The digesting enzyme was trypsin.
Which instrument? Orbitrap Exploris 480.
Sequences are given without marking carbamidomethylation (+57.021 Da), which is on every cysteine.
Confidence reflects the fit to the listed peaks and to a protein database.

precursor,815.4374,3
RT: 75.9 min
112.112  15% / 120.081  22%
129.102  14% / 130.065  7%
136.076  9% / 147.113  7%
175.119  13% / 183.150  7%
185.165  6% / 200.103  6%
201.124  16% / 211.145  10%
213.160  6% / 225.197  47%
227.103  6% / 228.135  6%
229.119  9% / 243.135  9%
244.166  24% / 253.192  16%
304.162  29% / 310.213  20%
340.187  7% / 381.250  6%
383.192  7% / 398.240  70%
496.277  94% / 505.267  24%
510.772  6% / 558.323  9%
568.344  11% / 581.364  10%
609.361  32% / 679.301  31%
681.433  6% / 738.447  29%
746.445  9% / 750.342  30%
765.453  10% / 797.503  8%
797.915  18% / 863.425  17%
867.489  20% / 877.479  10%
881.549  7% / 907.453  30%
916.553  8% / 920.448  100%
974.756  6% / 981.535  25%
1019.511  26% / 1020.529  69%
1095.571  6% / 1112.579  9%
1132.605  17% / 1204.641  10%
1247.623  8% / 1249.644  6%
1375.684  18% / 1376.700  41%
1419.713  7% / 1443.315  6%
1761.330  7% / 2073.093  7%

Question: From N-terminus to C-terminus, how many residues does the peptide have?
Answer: Peptide length = 23 residues.

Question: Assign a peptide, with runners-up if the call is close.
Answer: LDPTHTLELIAQMNEGLGIPGPK [near certain]

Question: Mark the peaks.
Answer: 147.113 -> y1, 244.166 -> y2, 398.240 -> y4, 568.344 -> y6, 681.433 -> y7, 738.447 -> y8, 867.489 -> y9, 981.535 -> y10, 1112.579 -> y11, 229.119 -> b2, 907.453 -> b8, 1020.529 -> b9, 510.772 -> b9++, 129.102 -> y1-H2O, 201.124 -> a2, 228.135 -> internal-GLG, 381.250 -> internal-LGIP

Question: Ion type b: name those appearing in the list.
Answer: b2, b8 and b9.